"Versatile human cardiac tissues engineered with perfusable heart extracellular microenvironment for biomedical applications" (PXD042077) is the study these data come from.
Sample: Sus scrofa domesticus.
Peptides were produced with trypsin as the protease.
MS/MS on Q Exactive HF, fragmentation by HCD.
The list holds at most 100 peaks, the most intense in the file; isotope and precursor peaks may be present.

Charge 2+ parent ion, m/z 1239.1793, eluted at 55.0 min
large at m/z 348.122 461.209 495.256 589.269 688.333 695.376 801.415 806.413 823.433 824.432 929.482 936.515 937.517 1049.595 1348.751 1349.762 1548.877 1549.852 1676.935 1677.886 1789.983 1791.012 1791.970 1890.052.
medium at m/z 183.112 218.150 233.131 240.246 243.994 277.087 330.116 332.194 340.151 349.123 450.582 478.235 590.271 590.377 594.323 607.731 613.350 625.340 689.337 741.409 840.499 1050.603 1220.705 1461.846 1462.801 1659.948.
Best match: AEM(+15.99)LQVLQSLEAVLIQTVYNAK, 90%
Modified residues: oxidation on M3 | Precursor error: +7.8 ppm | Explained intensity: 71% | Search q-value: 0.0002 | Observed mass: 2476.344 Da
Ion assignments: b3 (348.122), y7 (823.433), y4 (495.256), y9 (1049.595), b5 (589.269), y6 (695.376), b6 (688.333), y14 (1548.877), y8 (936.515), y12 (1348.751), y8 isotope (937.517), y7-NH3 (806.413), b4 (461.209), b8 (929.482), b7 (801.415), y12 isotope (1349.762), y15 (1676.935), y16 (1789.983), y7 isotope (824.432), y13 (1461.846), b6 isotope (689.337), b3 isotope (349.123), y9 isotope (1050.603), b3-H2O (330.116), y3 (332.194), b5 isotope (590.271), y5 (594.323), y4-NH3 (478.235), int. EM(+15.99) (277.087), y2 (218.150)